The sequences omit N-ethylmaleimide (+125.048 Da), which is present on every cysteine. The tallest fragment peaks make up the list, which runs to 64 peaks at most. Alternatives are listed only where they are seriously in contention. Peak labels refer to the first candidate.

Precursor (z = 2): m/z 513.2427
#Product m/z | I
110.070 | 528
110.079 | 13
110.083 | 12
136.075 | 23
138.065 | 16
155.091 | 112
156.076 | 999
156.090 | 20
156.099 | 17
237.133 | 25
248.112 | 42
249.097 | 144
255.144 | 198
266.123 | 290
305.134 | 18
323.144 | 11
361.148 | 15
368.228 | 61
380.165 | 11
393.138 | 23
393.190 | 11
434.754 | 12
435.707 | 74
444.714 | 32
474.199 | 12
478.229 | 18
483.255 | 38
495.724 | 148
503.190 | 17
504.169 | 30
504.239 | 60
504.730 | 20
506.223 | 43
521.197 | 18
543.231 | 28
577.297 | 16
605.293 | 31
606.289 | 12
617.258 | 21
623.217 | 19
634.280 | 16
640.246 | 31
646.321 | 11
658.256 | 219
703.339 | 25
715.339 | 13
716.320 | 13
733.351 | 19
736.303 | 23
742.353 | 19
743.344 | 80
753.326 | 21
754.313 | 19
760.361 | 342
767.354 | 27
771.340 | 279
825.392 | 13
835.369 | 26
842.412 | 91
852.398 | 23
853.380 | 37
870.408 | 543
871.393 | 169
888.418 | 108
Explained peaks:
immonium H 110.070
immonium Y 136.075
y1-H2O 138.065
y1 156.076
y2-H2O 237.133
b2-H2O 248.112
b2-NH3 249.097
y2 255.144
b2 266.123
b3-H2O 305.134
b3 323.144
y3 368.228
b4 380.165
internal GGYD 393.138
b8++ 435.707
y8++ 444.714
y4 483.255
precursor-H2O++ 504.239
precursor-NH3++ 504.730
b5 543.231
b6-H2O 640.246
y5 646.321
b6 658.256
y6 703.339
y7-H2O 742.353
a7 743.344
b7-H2O 753.326
b7-NH3 754.313
y7 760.361
b7 771.340
a8 842.412
b8-H2O 852.398
b8-NH3 853.380
b8 870.408
y8-NH3 871.393
y8 888.418
Peptide call: HQGGYDIVH [99%]
Chemical formula: C45H64N14O14
Precursor mass error: -1.7 ppm
Bonds covered: 8 of 8
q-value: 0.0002
Measured neutral mass: 1024.471 Da
Peptide ends: one end was not made by the enzyme
Residues the ladder does not order: none

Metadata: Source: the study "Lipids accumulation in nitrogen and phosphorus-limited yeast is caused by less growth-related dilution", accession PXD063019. The study's record names Yarrowia lipolytica and Rhodotorula toruloides. The peptides result from digestion with trypsin. Fragmentation = HCD.